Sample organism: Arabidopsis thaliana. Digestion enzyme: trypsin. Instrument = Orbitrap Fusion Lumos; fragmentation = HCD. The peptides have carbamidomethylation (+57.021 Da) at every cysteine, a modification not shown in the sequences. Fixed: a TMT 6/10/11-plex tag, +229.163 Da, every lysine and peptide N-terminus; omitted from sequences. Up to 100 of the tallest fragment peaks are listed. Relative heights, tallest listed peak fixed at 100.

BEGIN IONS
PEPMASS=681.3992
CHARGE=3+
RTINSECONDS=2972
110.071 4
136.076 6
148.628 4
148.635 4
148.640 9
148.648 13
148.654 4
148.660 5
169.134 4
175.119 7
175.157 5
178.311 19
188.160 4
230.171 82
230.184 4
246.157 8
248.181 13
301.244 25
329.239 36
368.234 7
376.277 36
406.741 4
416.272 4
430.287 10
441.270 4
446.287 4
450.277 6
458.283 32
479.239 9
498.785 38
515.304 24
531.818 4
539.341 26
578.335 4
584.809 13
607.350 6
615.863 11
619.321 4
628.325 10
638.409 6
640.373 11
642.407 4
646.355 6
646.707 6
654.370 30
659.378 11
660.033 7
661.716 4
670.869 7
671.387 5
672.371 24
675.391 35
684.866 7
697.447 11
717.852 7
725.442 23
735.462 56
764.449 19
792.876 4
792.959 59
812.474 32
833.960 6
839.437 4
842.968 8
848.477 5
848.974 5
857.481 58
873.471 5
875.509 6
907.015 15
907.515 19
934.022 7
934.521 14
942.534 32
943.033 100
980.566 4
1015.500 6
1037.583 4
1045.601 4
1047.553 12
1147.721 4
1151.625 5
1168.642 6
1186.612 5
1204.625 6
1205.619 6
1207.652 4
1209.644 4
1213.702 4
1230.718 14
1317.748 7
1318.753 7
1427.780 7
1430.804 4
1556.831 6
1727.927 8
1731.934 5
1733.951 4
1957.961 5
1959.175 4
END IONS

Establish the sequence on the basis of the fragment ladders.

Precursor m/z 681.3992, charge 3+, neutral mass 2041.176 Da.

y ions, from the C-terminus, starting at water plus a proton (19.018):
y1 376.277: +357.259 = K(+229.16)
y2 539.341: +163.064 = Y
y3 638.409: +99.068 = V
y4 735.462: +97.053 = P
y(n) 1230.718: +495.256 = a stretch that the mass alone does not identify
y(n) 1317.748: +87.030 = S
What remains between the final y ion and the whole peptide (MH+)? 724.44 = a stretch that the mass alone does not identify

The b series goes from the N-terminus, and its starting value is a proton (1.007):
b1 329.239: +328.232 = V with the terminal +229.16
b2 458.283: +129.044 = E
b3 515.304: +57.021 = G
b5 725.442: +210.138 = a gap that fits L/I + P (order open)
b6 812.474: +87.032 = S
b8 980.566: +168.092 = a gap that fits A + P (order open)
b9 1037.583: +57.017 = G
b10 1151.625: +114.042 = N

Between the cleavages of b 1151.625 and y 735.462, by the precursor mass: 156.10 = R

Putting the steps together: VEG[gap 210.138]S[gap 168.092]GNRPVYK. This is not a full sequence.

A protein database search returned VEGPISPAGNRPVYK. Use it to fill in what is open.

PI accounts for the 210.138 gap (calc. 210.137).
PA accounts for the 168.092 gap (calc. 168.090).
Calculated mass 2041.173 Da; observed 2041.176 Da.

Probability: 0.99
Annotation:
m/z 230.171: whole tag
m/z 792.959: y13++
m/z 857.481: y14++
m/z 735.462: y4
m/z 329.239: b1
m/z 376.277: y1
m/z 675.391: parent-H2O+++
m/z 458.283: b2
m/z 812.474: b6
m/z 654.370: b11++
m/z 539.341: y2
m/z 301.244: a1
m/z 515.304: b3
m/z 725.442: b5
m/z 764.449: y12++
m/z 1230.718: y9
m/z 615.863: y9++
m/z 697.447: a5
m/z 659.378: y10++
m/z 430.287: a2
m/z 1318.753: y10 13C
m/z 1317.748: y10
m/z 368.234: y4++
m/z 136.076: imm Y
m/z 638.409: y3
m/z 833.960: b14++
m/z 607.350: y9-NH3++
m/z 1151.625: b10
m/z 848.974: y14-NH3++
m/z 848.477: y14-H2O++
m/z 980.566: b8
m/z 1037.583: b9
m/z 531.818: y7++
m/z 1213.702: y9-NH3
m/z 446.287: y5++
m/z 1045.601: y7-NH3